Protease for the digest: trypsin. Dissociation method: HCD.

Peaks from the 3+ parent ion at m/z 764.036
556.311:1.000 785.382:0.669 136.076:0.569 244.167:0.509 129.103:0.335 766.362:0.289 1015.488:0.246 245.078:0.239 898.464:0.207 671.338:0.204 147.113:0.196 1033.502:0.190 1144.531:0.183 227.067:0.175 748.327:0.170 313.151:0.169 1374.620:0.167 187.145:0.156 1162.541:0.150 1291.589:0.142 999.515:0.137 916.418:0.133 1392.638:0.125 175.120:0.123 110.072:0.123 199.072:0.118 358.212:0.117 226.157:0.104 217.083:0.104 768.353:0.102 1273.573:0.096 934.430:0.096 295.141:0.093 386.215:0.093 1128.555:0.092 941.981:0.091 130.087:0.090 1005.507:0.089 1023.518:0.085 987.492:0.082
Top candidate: EDYTTRPAVEETINDPTNPK
Assignment confidence: 99%
PTMs: none
Chemical formula: C97H152N26O38
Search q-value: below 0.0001
Order not shown by the fragments: E1-D2, T4-A8
Assigned peaks: 147.113 -> y1+, 244.167 -> y2+, 358.212 -> y3+, 556.311 -> y5+, 671.338 -> y6+, 785.382 -> y7+, 898.464 -> y8+, 999.515 -> y9+, 1128.555 -> y10+, 941.981 -> y17++, 1023.518 -> y18++, 245.078 -> b2+, 934.430 -> b8+, 1033.502 -> b9+, 1162.541 -> b10+, 1291.589 -> b11+, 1392.638 -> b12+, 916.418 -> b16++, 129.103 -> y1-H2O+, 130.087 -> y1-NH3+, 226.157 -> y2-H2O+, 768.353 -> y7-NH3+, 227.067 -> b2-H2O+, 748.327 -> b6-H2O+, 1015.488 -> b9-H2O+, 1144.531 -> b10-H2O+, 1273.573 -> b11-H2O+, 1374.620 -> b12-H2O+, 217.083 -> a2+, 1005.507 -> a9+, 295.141 -> PTN-H2O internal, 313.151 -> PTN internal, 136.076 -> Imm-Y